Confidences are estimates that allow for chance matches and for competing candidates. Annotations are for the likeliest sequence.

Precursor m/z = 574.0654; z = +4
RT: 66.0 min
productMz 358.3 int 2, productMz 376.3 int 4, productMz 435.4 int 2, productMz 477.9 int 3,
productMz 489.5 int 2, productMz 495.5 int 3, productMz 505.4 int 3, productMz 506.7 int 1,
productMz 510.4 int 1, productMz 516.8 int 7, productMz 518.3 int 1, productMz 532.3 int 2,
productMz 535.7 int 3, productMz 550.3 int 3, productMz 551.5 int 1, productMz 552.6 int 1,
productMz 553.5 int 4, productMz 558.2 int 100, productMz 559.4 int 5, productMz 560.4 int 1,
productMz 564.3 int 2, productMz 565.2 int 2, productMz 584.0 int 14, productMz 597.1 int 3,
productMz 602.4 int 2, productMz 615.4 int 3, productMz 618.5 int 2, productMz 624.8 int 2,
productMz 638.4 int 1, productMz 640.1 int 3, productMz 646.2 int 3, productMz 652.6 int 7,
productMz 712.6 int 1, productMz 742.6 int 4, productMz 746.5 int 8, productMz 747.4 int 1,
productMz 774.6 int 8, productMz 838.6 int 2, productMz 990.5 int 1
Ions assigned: 376.3 [y1]; 489.5 [y2]; 477.9 [y6^2+]; 535.7 [y7^2+]; 584.0 [y8^2+]; 652.6 [y9^2+]; 774.6 [y11^2+]; 615.4 [b3]; 746.5 [b4]; 564.3 [b7^2+]; 747.4 [b4 iso1]
Match: [TMT6plex]-QPC[Carbamidomethyl]MPM[Oxidation]HPDRPLVIK[TMT6plex] (highly likely) or [TMT6plex]-QPC[Carbamidomethyl]M[Oxidation]PMHPDRPLVIK[TMT6plex] (less likely)
Precursor error: +0.6 ppm
Backbone bonds with an ion: 8 of 14
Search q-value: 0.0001
Protein match: Signal transducer and activator of transcription 3 (STAT3, P40763)
Protein positions: 326-340

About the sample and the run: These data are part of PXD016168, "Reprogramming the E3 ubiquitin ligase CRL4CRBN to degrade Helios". In terms of species, the sample is from Homo sapiens. Experimental condition: run type: fraction series; strain: Jurkat; material: cells; health: T-cell acute lymphoblastic leukemia cell line; time: 4 hours; tmt channels: vehicle (DMSO) x3, ALV1 1 µM, ALV2 1 µM; fraction: 12. Peptides were produced with trypsin as the protease. MS2 spectra: CID, acquired on Orbitrap Fusion Lumos. Expect fragment mass errors of up to 0.5 m/z.